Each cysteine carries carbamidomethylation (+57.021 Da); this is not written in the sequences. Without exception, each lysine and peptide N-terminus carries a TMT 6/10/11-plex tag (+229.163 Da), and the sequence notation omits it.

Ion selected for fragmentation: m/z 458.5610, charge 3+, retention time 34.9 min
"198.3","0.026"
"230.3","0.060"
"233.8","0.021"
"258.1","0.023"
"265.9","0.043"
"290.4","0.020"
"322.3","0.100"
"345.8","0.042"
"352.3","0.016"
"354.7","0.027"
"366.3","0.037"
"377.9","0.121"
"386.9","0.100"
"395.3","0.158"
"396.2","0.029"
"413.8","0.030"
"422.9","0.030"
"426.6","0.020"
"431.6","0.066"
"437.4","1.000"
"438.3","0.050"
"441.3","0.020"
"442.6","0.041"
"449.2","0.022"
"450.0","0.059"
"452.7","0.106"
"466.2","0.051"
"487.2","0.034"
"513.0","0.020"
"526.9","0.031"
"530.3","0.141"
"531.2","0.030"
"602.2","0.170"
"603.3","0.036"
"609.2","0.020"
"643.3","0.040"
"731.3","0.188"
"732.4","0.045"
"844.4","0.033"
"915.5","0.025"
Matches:
- EQDELAHM(ox)R (prob. 99%)
PTMs: oxidation on M8; Formula: C53[13C]4H93N16[15N]O20S; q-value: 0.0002; Residues whose order the peaks leave open: E1-Q2, M8-R9
Annotation: 731.3 -> b4, 602.2 -> b3, 530.3 -> y4, 377.9 -> y6-18^2, 452.7 -> precursor-18^3, 386.9 -> y6^2, 322.3 -> y5^2 or y2, 732.4 -> b4 13C, 643.3 -> y5, 366.3 -> b4^2, 603.3 -> b3 13C, 487.2 -> b2, 844.4 -> b5, 526.9 -> b7^2, 422.9 -> b5^2, 531.2 -> y4 13C, 413.8 -> b5-18^2, 915.5 -> b6, 449.2 -> b6-18^2

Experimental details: This sample is of Paratrimastix pyriformis origin. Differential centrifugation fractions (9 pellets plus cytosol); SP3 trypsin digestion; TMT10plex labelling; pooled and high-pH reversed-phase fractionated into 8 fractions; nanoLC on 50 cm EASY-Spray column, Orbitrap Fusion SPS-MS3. Recorded for this sample: material: cells; tmt channels: differential centrifugation subcellular fractions (LOPIT). Peptides were produced with trypsin as the protease. For these measurements the instrument was Orbitrap Fusion and fragmentation was done by CID. The fragment scans are low resolution (about ±0.5 m/z).